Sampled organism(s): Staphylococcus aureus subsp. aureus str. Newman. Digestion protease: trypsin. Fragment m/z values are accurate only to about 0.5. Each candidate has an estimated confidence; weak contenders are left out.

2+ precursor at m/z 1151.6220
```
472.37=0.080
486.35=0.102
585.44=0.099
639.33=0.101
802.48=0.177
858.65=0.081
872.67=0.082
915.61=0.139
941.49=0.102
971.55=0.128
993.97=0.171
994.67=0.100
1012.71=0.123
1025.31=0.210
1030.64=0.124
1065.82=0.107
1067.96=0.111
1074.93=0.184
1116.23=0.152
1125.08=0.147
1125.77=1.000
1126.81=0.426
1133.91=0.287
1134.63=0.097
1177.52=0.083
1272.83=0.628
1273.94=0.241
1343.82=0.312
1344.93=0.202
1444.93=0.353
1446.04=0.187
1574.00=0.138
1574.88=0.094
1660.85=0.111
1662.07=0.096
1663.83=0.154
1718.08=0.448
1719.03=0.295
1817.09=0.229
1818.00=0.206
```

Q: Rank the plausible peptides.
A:
* APFGIVGSETAFPLLYTHFVK[Label:13C(6)15N(2)], almost certain

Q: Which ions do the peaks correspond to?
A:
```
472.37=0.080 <unknown>
486.35=0.102 <b5>
585.44=0.099 <b6>
639.33=0.101 <y5>
802.48=0.177 <y6>
858.65=0.081 <b9>
872.67=0.082 <unknown>
915.61=0.139 <y7>
941.49=0.102 <b10-H2O>
971.55=0.128 <unknown>
993.97=0.171 <unknown>
994.67=0.100 <unknown>
1012.71=0.123 <b11-H2O>
1025.31=0.210 <b19++>
1030.64=0.124 <b11>
1065.82=0.107 <unknown>
1067.96=0.111 <y19++>
1074.93=0.184 <b20++>
1116.23=0.152 <y20++>
1125.08=0.147 <unknown>
1125.77=1.000 <y9>
1126.81=0.426 <y9 iso1>
1133.91=0.287 <unknown>
1134.63=0.097 <unknown>
1177.52=0.083 <unknown>
1272.83=0.628 <y10>
1273.94=0.241 <y10 iso1>
1343.82=0.312 <y11>
1344.93=0.202 <y11 iso1>
1444.93=0.353 <y12>
1446.04=0.187 <y12 iso1>
1574.00=0.138 <y13>
1574.88=0.094 <y13 iso1>
1660.85=0.111 <y14>
1662.07=0.096 <unknown>
1663.83=0.154 <unknown>
1718.08=0.448 <y15>
1719.03=0.295 <y15 iso1>
1817.09=0.229 <y16>
1818.00=0.206 <y16 iso1>
```

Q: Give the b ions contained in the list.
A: b5, b6, b9, b11, b19 and b20.

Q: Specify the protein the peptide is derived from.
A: Dihydroorotase (pyrC, P65905), residues 319 to 339.

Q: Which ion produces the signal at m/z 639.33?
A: The ion observed at m/z 639.33 is y5. It represents the last 5 residues (THFVK), charge 1+.

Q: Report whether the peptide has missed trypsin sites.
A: None present.